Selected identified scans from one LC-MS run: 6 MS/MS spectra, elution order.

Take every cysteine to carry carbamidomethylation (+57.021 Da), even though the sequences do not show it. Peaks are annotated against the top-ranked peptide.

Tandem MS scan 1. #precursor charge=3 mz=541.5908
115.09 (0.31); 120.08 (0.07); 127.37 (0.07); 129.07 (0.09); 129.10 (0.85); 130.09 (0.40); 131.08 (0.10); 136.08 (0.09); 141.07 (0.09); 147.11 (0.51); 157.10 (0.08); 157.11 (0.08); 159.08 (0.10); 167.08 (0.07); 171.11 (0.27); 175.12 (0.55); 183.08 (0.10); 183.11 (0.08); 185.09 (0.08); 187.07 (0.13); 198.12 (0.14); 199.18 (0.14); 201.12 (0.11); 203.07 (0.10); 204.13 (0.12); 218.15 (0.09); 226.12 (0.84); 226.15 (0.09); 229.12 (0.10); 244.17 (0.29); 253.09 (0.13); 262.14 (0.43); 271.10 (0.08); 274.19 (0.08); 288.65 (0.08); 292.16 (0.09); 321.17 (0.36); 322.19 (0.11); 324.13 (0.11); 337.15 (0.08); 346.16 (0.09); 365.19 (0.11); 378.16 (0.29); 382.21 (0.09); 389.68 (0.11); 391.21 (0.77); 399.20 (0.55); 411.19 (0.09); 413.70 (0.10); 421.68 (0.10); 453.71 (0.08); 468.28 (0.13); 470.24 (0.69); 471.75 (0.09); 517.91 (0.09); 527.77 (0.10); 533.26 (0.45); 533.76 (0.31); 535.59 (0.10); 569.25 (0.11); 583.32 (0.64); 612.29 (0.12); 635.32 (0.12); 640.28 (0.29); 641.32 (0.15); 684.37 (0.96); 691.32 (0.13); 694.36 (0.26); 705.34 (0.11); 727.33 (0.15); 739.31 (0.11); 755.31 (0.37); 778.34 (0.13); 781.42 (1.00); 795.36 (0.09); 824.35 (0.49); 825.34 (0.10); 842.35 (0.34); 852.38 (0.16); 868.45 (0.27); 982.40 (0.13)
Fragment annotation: y1 (147.11) | y2 (262.14) | y3 (399.20) | y4 (470.24) | y5 (583.32) | y6 (684.37) | y7 (781.42) | y7 2+ (391.21) | b3 (365.19) | b5 (569.25) | b8 (842.35) | b8 2+ (421.68) | y1-H2O (129.10) | y1-NH3 (130.09) | y7-H2O 2+ (382.21) | prec-H2O 3+ (535.59) | int LAH (322.19) | int AHD (324.13)
First choice: INHGM[+15.9949]SDAPTLAHDK
Posterior probability: 99%
Monoisotopic mass: 1621.7519 Da | Explained intensity: 43% | Protein: Tetratricopeptide repeat protein (F7D13_05225, A0ABX6ENP2) | Location: 550-564

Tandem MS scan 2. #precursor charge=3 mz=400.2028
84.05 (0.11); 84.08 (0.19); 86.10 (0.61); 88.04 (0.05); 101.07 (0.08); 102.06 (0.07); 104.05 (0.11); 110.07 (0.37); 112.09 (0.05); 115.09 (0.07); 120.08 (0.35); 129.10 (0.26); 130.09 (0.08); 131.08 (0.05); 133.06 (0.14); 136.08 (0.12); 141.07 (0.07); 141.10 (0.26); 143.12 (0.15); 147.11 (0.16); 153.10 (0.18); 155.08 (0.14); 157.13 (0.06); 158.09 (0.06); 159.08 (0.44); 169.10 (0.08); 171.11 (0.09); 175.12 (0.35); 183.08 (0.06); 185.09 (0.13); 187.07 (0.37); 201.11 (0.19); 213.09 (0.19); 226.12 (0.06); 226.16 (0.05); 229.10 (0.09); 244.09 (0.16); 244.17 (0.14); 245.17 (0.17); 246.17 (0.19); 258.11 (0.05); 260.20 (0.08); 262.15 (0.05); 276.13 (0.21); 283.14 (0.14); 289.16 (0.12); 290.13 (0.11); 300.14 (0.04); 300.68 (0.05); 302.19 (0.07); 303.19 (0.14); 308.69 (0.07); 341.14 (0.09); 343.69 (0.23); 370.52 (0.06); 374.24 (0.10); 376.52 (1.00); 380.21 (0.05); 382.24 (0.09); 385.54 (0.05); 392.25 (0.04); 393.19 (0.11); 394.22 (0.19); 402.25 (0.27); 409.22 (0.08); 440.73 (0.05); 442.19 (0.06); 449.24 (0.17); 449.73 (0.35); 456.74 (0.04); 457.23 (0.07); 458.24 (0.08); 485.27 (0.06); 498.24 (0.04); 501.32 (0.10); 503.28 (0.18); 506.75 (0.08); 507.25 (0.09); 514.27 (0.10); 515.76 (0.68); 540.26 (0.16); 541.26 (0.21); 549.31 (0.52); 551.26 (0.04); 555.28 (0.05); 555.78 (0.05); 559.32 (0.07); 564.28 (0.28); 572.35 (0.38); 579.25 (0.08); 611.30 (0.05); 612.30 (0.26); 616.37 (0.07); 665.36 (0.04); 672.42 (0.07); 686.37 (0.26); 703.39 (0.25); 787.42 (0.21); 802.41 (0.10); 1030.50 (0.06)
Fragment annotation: y1 (175.12) | y2 (289.16) | y3 (402.25) | y4 (549.31) | y5 (686.37) | y5 2+ (343.69) | y6 (787.42) | y6 2+ (394.22) | y7 2+ (458.24) | y8 (1030.50) | y8 2+ (515.76) | y9 2+ (564.28) | y9 3+ (376.52) | b2 (169.10) | y1-NH3 (158.09) | y7-H2O 2+ (449.24) | y7-NH3 2+ (449.73) | y8-H2O 2+ (506.75) | y8-NH3 2+ (507.25) | y9-H2O 2+ (555.28) | a2 (141.10) | int PDQ (341.14) | int PDQT (442.19) | int PDQTH (579.25) | Q-NH3 immonium (84.05) | L/I immonium (86.10) | D immonium (88.04) | Q immonium (101.07) | H immonium (110.07) | R-NH3 immonium (112.09) | F immonium (120.08)
First choice: APDQTHFLNR
Posterior probability: 99%
Monoisotopic mass: 1197.5891 Da | Explained intensity: 47%
Probably mixed in: DAAFMSR (2+, m/z 399.18): b2 (187.07) | b3 (258.11) | y2 (262.15) | y3 (393.19) | y4 (540.26) | y5 (611.30)

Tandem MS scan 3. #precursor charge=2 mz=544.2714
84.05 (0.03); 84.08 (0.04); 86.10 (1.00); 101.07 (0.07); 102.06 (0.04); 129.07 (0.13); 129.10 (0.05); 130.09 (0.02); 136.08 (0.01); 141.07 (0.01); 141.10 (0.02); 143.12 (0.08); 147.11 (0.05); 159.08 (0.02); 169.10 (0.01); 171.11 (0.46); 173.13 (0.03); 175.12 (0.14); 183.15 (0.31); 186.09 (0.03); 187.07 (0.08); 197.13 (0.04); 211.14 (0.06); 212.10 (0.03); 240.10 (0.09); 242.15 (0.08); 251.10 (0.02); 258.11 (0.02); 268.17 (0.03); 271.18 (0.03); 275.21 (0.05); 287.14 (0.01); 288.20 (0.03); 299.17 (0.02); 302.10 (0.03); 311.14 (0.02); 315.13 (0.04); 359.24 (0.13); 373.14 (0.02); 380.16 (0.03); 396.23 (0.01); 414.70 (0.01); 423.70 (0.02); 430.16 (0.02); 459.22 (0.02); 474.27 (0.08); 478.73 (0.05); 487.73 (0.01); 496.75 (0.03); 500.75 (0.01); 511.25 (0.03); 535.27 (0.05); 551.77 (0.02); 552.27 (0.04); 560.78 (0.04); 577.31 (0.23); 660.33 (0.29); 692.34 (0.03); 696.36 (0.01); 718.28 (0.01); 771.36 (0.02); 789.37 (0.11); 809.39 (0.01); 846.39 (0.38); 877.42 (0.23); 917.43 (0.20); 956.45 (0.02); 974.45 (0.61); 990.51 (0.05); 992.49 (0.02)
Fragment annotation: y1 (175.12) | y2 (288.20) | y3 (359.24) | y4 (474.27) | y6 (660.33) | y7 (789.37) | y8 (846.39) | y8 2+ (423.70) | y9 (917.43) | y9 2+ (459.22) | y10 (974.45) | y10 2+ (487.73) | b2 (171.11) | b3 (242.15) | b4 (299.17) | y2-NH3 (271.18) | y7-H2O (771.36) | y8-H2O 2+ (414.70) | y10-H2O (956.45) | y10-H2O 2+ (478.73) | a2 (143.12) | prec-H2O 2+ (535.27) | int GA-CO (101.07) | int GA (129.07) | int GE-CO (159.08) | int GAG (186.09) | int GE (187.07) | int AGE-H2O (240.10) | int AGE (258.11) | int GED (302.10) | int GAGE (315.13) | int AGED (373.14) | E-H2O immonium (84.05) | L/I immonium (86.10) | E immonium (102.06)
First choice: IGAGEDADAIR
Posterior probability: 99%
Monoisotopic mass: 1086.5306 Da | Explained intensity: 73% | Protein: YcaO domain-containing protein (EHO51_01070, A0A3G8M366) | Location: 62-72

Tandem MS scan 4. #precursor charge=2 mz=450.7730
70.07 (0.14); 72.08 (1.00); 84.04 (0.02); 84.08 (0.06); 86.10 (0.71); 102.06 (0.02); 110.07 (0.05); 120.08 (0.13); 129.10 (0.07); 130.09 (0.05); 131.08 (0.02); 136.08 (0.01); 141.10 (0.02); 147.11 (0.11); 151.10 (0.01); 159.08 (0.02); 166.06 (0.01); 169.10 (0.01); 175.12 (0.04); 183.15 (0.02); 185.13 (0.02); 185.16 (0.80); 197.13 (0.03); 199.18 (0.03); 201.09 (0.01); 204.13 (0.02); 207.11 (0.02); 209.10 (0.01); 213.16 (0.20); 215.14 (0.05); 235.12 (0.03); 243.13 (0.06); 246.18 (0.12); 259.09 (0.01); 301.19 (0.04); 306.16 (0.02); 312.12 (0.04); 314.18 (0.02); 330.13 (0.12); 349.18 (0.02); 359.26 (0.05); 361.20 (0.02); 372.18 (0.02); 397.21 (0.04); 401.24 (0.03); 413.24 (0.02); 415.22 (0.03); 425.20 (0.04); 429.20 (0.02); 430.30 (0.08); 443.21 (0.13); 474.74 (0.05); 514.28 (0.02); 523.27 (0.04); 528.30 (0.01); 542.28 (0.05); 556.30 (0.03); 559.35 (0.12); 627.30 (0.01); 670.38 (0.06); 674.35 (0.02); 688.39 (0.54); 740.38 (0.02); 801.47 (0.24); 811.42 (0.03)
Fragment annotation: y1 (147.11) | y2 (246.18) | y3 (359.26) | y4 (430.30) | y5 (559.35) | y6 (688.39) | y7 (801.47) | y7 2+ (401.24) | b2 (213.16) | b5 (542.28) | y1-H2O (129.10) | y1-NH3 (130.09) | y6-H2O (670.38) | a2 (185.16) | a5 (514.28) | int AL (185.13) | int EA (201.09) | int LE-CO (215.14) | int LE (243.13) | int EE (259.09) | int EEA-H2O (312.12) | int EEA (330.13) | int LEE (372.18) | int EALV (413.24) | int LEEA (443.21) | V immonium (72.08) | E-H2O immonium (84.04) | K-NH3 immonium (84.08) | L/I immonium (86.10) | E immonium (102.06)
First choice: VLEEALVK
Posterior probability: 99%
Monoisotopic mass: 899.5328 Da | Explained intensity: 81% | Protein: Ribonuclease E (rne, A0A3G8M574) | Location: 673-680

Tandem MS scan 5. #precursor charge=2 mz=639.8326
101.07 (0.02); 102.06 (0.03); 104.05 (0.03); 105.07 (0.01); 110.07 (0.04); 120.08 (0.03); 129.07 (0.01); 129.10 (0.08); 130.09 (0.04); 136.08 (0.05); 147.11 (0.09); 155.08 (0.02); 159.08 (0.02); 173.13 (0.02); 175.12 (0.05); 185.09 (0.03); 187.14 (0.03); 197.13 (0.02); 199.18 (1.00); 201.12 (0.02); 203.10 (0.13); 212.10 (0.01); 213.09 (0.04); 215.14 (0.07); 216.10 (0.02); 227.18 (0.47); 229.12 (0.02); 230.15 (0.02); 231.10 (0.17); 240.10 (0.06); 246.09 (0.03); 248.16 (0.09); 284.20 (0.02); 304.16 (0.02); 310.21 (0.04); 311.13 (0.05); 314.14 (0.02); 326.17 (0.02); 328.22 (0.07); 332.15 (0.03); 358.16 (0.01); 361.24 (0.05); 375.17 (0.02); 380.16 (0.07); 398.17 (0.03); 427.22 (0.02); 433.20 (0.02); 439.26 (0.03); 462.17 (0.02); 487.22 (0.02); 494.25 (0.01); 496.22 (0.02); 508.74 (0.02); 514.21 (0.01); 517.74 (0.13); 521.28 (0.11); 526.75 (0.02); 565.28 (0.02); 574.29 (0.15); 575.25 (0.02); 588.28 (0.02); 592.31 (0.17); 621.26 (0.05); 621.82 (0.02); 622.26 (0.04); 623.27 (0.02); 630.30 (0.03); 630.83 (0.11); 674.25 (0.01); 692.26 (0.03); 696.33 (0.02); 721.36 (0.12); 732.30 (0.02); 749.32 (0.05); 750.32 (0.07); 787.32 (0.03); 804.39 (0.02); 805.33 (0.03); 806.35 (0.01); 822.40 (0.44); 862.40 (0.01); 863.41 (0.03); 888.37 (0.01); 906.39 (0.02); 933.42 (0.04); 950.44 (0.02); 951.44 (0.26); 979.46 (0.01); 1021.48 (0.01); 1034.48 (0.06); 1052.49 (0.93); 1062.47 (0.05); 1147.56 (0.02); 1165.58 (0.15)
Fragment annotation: y1 (147.11) | y2 (248.16) | y3 (361.24) | y4 (521.28) | y5 (592.31) | y6 (721.36) | y7 (822.40) | y8 (951.44) | y9 (1052.49) | y9 2+ (526.75) | y10 (1165.58) | b2 (227.18) | b3 (328.22) | y1-H2O (129.10) | y1-NH3 (130.09) | y2-H2O (230.15) | y7-H2O (804.39) | y9-H2O (1034.48) | y9-H2O 2+ (517.74) | y10-H2O (1147.56) | y10-H2O 2+ (574.29) | b3-H2O (310.21) | b4-H2O (439.26) | a2 (199.18) | prec-H2O 2+ (630.83) | int LT-CO (187.14) | int LT-H2O (197.13) | int TE-CO (203.10) | int TE-H2O (213.09) | int LT (215.14) | int TE (231.10) | int TET-H2O (314.14) | int TET (332.15) | int CLT (375.17) | int TEAC (462.17) | E immonium (102.06)
First choice: ILTETEACLTK
Posterior probability: 99%
Monoisotopic mass: 1277.6537 Da | Explained intensity: 77%

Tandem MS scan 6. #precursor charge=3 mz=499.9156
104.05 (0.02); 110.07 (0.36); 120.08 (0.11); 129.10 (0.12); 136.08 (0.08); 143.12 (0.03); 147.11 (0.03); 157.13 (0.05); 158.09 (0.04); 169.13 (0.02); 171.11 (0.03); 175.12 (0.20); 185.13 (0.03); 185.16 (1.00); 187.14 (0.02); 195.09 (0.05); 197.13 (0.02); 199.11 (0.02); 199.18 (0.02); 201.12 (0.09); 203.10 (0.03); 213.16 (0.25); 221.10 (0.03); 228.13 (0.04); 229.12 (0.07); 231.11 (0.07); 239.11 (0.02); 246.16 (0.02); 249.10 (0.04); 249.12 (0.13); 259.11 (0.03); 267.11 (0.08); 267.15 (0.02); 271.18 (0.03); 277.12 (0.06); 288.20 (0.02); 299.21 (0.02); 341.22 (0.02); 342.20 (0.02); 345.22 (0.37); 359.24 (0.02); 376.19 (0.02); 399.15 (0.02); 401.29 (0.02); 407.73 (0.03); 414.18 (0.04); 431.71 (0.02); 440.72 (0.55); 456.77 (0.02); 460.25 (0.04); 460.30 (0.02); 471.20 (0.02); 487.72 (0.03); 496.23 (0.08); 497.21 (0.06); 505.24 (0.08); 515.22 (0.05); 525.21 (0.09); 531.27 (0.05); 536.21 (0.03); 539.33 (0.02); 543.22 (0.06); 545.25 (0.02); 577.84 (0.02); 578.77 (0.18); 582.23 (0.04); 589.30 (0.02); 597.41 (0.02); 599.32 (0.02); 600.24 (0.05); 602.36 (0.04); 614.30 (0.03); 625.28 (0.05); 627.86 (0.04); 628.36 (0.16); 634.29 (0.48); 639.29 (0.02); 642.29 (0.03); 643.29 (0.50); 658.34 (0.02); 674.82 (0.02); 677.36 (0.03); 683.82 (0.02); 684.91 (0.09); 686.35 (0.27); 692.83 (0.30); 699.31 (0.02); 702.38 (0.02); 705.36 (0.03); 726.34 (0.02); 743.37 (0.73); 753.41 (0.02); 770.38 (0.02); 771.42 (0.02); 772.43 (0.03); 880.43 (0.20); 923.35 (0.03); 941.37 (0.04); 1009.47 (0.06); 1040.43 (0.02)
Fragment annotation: y1 (175.12) | y2 (288.20) | y3 (345.22) | y4 (460.25) | y5 (589.30) | y6 (686.35) | y7 (743.37) | y8 (880.43) | y8 2+ (440.72) | y9 (1009.47) | y9 2+ (505.24) | y10 2+ (578.77) | y11 2+ (643.29) | y12 2+ (692.83) | b2 (213.16) | b3 (342.20) | y1-NH3 (158.09) | y2-NH3 (271.18) | y7-NH3 (726.34) | y8-H2O 2+ (431.71) | y9-H2O 2+ (496.23) | y11-H2O 2+ (634.29) | y12-H2O 2+ (683.82) | a2 (185.16) | int GL-CO (143.12) | int GL (171.11) | int HG (195.09) | int VE-CO (201.12) | int VE (229.12) | int EH-CO (239.11) | int EH-H2O (249.10) | int EF-CO (249.12) | int EF-H2O (259.11) | int EH (267.11) | int EF (277.12) | int VEF (376.19) | int GPED (399.15) | int FEH (414.18) | int FEHG (471.20) | int EFEH (543.22) | H immonium (110.07) | F immonium (120.08)
First choice: LVEFEHGPEDGLR
Posterior probability: 99%
Monoisotopic mass: 1496.7260 Da | Explained intensity: 77%

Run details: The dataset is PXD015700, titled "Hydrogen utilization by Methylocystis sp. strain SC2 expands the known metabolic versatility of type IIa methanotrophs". Organism: Methylocystis hydrogenophila. Sample conditions: strain: SC2; material: cells. The proteins had been digested by trypsin. MS used: Q Exactive.